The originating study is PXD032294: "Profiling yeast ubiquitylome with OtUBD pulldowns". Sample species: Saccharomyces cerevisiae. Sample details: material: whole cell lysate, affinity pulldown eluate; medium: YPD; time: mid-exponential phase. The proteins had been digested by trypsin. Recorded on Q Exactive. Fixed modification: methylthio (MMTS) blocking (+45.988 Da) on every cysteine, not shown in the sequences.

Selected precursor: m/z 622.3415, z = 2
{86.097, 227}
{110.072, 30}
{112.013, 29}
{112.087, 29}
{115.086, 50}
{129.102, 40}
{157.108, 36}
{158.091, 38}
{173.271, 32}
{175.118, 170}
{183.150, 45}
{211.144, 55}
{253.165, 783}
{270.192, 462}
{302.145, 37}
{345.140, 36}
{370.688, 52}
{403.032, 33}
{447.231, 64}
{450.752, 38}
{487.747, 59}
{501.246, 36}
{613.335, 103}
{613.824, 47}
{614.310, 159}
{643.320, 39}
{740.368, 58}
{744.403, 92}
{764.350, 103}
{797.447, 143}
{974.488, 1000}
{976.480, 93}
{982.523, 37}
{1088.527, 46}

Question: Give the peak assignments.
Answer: {"Imm-L/I": 86.10, "Imm-R-17": 112.09, "y1-18": 157.11, "y1-17": 158.09, "y1": 175.12, "internal-PI-28": 183.15, "internal-PI": 211.14, "b2-17": 253.17, "b2": 270.19, "y3-17": 302.15, "internal-SEQ": 345.14, "y4": 447.23, "y9^2+": 487.75, "precursor-18^2+": 613.34, "precursor-17^2+": 613.82, "y7": 764.35, "b7": 797.45, "y9": 974.49, "b9": 982.52}

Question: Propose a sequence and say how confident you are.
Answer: LRPITSEQGSR
Certainty: confident

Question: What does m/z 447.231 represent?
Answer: m/z 447.231 is y4: the last 4 residues (QGSR), charge 1+.

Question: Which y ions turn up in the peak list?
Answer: y1, y4, y7 and y9.

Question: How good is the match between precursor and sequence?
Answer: With a calculated m/z of 622.3413, the error comes to +0.3 ppm.